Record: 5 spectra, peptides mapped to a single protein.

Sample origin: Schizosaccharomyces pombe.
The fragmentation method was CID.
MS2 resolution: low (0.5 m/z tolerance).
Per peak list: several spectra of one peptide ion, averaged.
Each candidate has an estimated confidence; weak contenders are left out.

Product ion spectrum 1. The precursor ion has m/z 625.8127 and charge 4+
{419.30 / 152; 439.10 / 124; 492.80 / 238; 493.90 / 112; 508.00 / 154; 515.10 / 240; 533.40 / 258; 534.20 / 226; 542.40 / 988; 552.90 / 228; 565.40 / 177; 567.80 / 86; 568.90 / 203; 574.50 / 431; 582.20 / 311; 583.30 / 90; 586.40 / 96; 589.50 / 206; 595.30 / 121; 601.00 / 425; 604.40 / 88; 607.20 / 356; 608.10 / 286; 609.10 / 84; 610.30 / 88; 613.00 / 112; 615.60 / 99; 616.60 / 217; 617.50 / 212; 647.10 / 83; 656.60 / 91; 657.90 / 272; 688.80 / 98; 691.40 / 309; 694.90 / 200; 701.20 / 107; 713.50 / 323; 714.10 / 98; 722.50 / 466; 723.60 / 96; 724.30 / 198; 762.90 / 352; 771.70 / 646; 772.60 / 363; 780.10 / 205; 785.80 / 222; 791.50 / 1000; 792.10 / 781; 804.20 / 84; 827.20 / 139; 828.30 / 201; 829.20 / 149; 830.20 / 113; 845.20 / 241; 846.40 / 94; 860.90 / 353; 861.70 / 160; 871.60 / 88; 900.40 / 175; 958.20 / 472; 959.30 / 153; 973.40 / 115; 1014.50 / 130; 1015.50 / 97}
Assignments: y6 (780.10), y8 +PH (1014.50), y11(2+) +EHY (722.50), y12(2+) +V (771.70), y21(3+) (791.50), b7 (701.20), b9 +GS (845.20), b15(2+) (792.10), b16(2+) +H (860.90), b16(3+) (574.50), b9-H2O (827.20), y13(2+) or b9-NH3 (828.30), b10 or y16(2+) (958.20), y8 iso1 (1015.50)
Candidates, best first:
1. KSDVGVDGSLVEHYPHFVDMLR: almost certain

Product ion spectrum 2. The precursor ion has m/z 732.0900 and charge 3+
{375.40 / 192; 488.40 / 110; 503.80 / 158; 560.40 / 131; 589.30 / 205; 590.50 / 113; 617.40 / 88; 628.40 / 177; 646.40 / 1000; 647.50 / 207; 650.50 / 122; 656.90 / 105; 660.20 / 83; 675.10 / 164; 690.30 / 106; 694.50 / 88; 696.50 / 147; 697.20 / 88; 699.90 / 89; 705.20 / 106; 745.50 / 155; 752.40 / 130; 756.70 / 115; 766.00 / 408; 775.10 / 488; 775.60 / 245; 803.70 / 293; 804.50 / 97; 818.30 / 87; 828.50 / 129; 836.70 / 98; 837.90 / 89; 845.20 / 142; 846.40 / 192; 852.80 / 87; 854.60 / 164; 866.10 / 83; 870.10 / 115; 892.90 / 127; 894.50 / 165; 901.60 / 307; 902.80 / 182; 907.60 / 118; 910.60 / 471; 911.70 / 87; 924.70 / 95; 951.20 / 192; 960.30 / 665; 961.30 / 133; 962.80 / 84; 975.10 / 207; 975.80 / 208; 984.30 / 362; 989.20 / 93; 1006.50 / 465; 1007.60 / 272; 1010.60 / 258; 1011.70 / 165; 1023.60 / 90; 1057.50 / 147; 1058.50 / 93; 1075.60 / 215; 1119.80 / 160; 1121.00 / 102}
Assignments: y3 +VTR (375.40), y4 +L (488.40), y5 +T (589.30), y6 +G (646.40), y7 +V (745.50), y8 +T (846.40), y10 +ND (1075.60), y18(2+) (984.30), b8 (907.60), b9 +V (1006.50), b9(2+) (503.80), b10 +I (1119.80), b10(2+) (560.40), b11(2+) +N (617.40), b12(2+) +D (675.10), b14(2+) +TV (775.10), b15(2+) +G (803.70), b17(2+) +TL (910.60), b18(2+) +V (960.30), b19(2+) +T (1010.60), y6-H2O (628.40), y8-H2O (828.50), b14-H2O(2+) (766.00), b17-H2O(2+) (901.60), y6 iso1 (647.50), b9 iso1 (1007.60), b10 iso1 (1121.00)
Candidates, best first:
1. NLPIRIEAVINDTVGTLVTR: almost certain

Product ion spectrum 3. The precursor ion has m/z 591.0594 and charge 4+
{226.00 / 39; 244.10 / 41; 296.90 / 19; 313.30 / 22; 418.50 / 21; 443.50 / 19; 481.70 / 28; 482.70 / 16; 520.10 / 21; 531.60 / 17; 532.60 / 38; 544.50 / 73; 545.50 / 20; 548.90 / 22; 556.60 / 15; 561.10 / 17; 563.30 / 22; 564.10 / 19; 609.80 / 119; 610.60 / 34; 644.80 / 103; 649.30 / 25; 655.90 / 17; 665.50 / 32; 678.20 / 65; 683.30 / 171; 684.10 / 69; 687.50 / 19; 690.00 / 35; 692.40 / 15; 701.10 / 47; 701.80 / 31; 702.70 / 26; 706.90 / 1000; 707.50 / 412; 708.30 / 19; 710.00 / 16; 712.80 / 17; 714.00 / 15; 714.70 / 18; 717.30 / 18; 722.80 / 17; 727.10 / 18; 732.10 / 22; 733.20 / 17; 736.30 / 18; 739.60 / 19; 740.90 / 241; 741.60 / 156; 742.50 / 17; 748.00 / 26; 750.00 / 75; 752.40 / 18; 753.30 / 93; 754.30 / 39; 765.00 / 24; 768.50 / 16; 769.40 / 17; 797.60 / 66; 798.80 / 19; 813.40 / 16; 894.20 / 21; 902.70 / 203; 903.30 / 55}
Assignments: y5 (649.30), y10(2+) (609.80), y11(2+) +F (683.30), y12(2+) +D (740.90), y13(2+) +I (797.60), y15(2+) +PI (902.70), y16(3+) +K (644.80), y18(3+) +SV (706.90), b2 +NE (244.10), b2-H2O (226.00)
Candidates, best first:
1. NESVKPIIDFMSDHVELFIK: almost certain

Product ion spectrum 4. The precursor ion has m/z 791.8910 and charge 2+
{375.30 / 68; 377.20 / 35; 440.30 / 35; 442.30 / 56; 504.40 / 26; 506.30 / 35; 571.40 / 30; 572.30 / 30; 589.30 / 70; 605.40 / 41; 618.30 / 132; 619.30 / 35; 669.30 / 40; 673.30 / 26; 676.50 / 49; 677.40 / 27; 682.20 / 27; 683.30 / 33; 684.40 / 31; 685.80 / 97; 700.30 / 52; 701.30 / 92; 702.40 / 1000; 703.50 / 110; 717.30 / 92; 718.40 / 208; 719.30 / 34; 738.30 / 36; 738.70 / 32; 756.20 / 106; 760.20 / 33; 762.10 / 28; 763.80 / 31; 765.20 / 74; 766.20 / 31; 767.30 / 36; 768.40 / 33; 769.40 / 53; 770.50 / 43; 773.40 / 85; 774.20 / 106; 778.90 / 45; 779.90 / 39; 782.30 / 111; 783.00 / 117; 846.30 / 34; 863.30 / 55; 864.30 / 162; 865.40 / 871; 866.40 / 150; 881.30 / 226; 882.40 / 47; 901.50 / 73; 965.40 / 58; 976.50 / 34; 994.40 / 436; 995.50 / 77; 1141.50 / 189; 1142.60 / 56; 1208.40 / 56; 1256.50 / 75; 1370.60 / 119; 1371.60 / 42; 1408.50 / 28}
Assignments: y3 +SLR (375.30), y4 +E (504.40), y5 +T (605.40), y6 +P (702.40), y7 +Y (865.40), y8 +E (994.40), y9 +F (1141.50), y10 +D (1256.50), y11 +N (1370.60), y11(2+) (685.80), b4 (442.30), b5 +F (589.30), b6 +E (718.40), b7 +Y (881.30), b10 +PTE (1208.40), b12 +SL (1408.50), y8-H2O (976.50), b5-NH3 (572.30), b6-H2O (700.30), b6-NH3 (701.30), b7-H2O (863.30), b7-NH3 (864.30), p-H2O(2+) (783.00), y6 iso1 (703.50), b6 iso1 (719.30), y7 iso1 (866.40), b7 iso1 (882.40), y8 iso1 (995.50), y9 iso1 (1142.60), y11 iso1 (1371.60)
Candidates, best first:
1. LVNDFEYPTESLR: almost certain

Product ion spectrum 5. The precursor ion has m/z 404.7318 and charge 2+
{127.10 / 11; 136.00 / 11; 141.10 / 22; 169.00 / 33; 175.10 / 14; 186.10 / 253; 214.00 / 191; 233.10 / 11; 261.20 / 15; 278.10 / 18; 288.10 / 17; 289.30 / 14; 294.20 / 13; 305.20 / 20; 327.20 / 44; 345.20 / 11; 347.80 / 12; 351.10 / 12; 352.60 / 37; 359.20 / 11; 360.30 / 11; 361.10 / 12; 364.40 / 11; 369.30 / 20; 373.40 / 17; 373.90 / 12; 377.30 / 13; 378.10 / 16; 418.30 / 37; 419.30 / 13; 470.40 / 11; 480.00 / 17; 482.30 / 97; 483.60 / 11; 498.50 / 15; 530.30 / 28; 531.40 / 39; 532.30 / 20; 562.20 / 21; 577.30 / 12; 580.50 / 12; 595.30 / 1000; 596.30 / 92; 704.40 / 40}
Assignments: y4 (482.30), y5 +L (595.30), b2 +NV (214.00), b3 +L (327.20), a2 (186.10), y5 iso1 (596.30)
Candidates, best first:
1. NVLSTFK: highly likely

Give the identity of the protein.
Hexokinase-2 (hxk2, P50521).

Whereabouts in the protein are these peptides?
LVNDFEYPTESLR (12-24), NESVKPIIDFMSDHVELFIK (103-122), NLPIRIEAVINDTVGTLVTR (186-205), NVLSTFK (342-348), KSDVGVDGSLVEHYPHFVDMLR (392-413).

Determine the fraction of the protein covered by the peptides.
Residue count: 82 covered of 455 total (18%).